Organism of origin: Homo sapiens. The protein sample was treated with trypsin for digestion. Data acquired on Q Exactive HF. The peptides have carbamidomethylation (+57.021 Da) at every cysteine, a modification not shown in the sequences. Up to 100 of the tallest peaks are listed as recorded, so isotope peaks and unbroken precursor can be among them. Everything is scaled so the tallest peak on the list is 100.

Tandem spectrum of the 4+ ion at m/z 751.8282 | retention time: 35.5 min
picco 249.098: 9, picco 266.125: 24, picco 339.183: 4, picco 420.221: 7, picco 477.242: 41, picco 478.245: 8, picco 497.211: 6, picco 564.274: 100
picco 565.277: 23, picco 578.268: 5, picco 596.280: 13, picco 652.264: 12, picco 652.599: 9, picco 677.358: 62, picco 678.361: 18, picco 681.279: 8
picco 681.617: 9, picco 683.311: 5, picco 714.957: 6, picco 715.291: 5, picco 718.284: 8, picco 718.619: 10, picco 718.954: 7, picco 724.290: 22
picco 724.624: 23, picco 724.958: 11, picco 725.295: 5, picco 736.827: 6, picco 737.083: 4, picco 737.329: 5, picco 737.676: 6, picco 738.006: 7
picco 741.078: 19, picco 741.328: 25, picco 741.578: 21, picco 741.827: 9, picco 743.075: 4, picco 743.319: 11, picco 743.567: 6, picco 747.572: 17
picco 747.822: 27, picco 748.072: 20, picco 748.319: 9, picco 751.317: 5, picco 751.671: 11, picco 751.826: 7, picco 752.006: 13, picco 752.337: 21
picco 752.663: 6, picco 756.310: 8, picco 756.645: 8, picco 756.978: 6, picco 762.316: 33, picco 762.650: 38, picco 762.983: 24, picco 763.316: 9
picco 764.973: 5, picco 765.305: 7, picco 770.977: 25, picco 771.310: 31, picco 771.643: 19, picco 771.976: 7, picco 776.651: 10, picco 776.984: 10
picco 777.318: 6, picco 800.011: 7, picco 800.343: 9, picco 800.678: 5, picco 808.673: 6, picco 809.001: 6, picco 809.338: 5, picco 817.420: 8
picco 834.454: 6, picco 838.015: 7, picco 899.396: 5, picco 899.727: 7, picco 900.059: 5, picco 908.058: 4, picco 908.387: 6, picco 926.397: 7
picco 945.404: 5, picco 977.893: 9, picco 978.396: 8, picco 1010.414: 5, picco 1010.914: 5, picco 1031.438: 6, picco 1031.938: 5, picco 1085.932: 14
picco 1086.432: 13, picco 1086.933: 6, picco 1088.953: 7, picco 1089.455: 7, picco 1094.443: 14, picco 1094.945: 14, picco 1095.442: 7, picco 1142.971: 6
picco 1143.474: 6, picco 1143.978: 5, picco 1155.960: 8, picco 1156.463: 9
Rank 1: HQGSSVSQDSDSERHSDDSER[Deamidated]LSGSASR (0.90)
Chemical formula: C114H182N42O54
Calculated mass: 3003.2787 Da
Precursor mass error: +1.7 ppm
Species: Homo sapiens
Observed mass: 3003.284 Da
Order not shown by the fragments: H1-Q2, G3-S5, Q8-D9, S10-D18, S25-R28
Labelled peaks:
420.221 y4
477.242 y5
564.274 y6
677.358 y7
339.183 y7^2
266.125 b2
497.211 b5
596.280 b6
683.311 b7
926.397 b9
977.893 b18^2
652.264 b18^3
681.279 b19^3
1085.932 b20^2
724.290 b20^3
776.651 b21^3
817.420 y8-17
1031.438 y19-17^2
1088.953 y20-17^2
249.098 b2-17
578.268 b6-18
1155.960 b21-17^2
747.572 parent-17^4
751.826 parent^4
478.245 y5 M+1
565.277 y6 M+1
652.599 b18^3 M+1
678.361 y7 M+1
681.617 b19^3 M+1
724.624 b20^3 M+1
724.958 b20^3 M+2
725.295 b20^3 M+3
747.822 parent-17^4 M+1
748.072 parent-17^4 M+2
748.319 parent-17^4 M+3
776.984 b21^3 M+1
777.318 b21^3 M+2
978.396 b18^2 M+1
1031.938 y19-17^2 M+1
1086.432 b20^2 M+1
1086.933 b20^2 M+2
1089.455 y20-17^2 M+1
1156.463 b21-17^2 M+1